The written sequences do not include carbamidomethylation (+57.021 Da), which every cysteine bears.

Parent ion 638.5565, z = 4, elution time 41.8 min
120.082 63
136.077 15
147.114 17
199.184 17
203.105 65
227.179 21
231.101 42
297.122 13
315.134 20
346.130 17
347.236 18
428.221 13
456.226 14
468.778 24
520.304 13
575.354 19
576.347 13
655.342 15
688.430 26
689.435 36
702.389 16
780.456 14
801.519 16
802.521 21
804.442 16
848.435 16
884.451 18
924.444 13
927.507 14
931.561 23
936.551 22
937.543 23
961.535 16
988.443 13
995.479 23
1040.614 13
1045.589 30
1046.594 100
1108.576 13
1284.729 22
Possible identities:
#1 ENALVQMADGSQAQLAMSHLN(deam)GHK (confidence 0.85)
Elemental formula: C105H171N33O37S2; Theoretical neutral mass: 2550.1955 Da; Precursor mass error: +0.5 ppm; Bonds covered: 8 of 23; Observed mass: 2550.197 Da
Annotated peaks: 147.114 y1; 456.226 y4; 924.444 y8; 995.479 y9; 1108.576 y10; 315.134 b3; 428.221 b4; 655.342 b6; 297.122 b3-H2O

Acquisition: Species of origin: Mus musculus. Experimental condition: material: liver; extract: carbamyl-lysine peptide immunoenrichment. Protease for the digest: trypsin. Recorded with HCD fragmentation (instrument: Orbitrap Fusion Lumos).